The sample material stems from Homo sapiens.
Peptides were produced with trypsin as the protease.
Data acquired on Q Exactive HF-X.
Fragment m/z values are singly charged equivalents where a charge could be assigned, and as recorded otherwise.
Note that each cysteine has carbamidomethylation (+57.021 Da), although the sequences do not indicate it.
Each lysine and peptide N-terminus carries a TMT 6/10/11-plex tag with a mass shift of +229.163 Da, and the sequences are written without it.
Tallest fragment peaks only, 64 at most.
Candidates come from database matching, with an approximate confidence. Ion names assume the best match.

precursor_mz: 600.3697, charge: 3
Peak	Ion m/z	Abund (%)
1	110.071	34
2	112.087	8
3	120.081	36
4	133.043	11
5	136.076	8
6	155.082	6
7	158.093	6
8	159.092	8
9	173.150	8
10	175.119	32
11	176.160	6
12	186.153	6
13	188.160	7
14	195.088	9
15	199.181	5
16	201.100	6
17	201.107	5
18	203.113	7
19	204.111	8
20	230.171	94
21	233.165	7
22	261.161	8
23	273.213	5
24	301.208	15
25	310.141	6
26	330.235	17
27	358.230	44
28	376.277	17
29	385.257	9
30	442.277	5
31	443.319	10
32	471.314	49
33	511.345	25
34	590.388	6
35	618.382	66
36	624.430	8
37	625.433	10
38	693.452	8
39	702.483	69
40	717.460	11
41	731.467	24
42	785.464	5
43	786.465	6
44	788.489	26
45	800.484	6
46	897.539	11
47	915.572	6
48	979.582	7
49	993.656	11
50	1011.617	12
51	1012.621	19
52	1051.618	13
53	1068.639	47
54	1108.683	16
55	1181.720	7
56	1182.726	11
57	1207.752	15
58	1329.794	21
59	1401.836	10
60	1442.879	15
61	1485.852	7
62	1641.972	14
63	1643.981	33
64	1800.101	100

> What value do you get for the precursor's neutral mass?
The neutral mass is 1798.087 Da, from (m/z − 1.00728) × 3.

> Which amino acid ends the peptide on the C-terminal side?
R, arginine.

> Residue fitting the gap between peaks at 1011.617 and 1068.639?
The distance between the peaks is 57.022, which fits the residue mass of glycine (G), 57.021.

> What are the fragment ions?
y1 +R = 175.12; y4 +IKG = 702.48; y7 +PPD = 1011.62; y8 +G = 1068.64; y9 +I = 1181.72; b1 +Q = 358.23; b2 +I = 471.31; b3 +F = 618.38; b4 +I = 731.47; b5 +G = 788.49; y1-NH3 = 158.09; y5-NH3 = 800.48; y6-NH3 = 897.54; y8-NH3 = 1051.62; a1 = 330.24; a2 = 443.32; a3 = 590.39; GP internal = 155.08; IF-CO internal = 233.17; IF internal = 261.16; PPD internal = 310.14; imm R-NH3 = 112.09; imm F = 120.08; intact tag = 230.17; y9 isotope = 1182.73

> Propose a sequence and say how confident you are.
QIFIGPPDIKGR (firm)

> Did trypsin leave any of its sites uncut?
Uncut after K10; total 1.

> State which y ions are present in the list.
y1, y4, y7, y8 and y9.

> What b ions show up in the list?
b1, b2, b3, b4 and b5.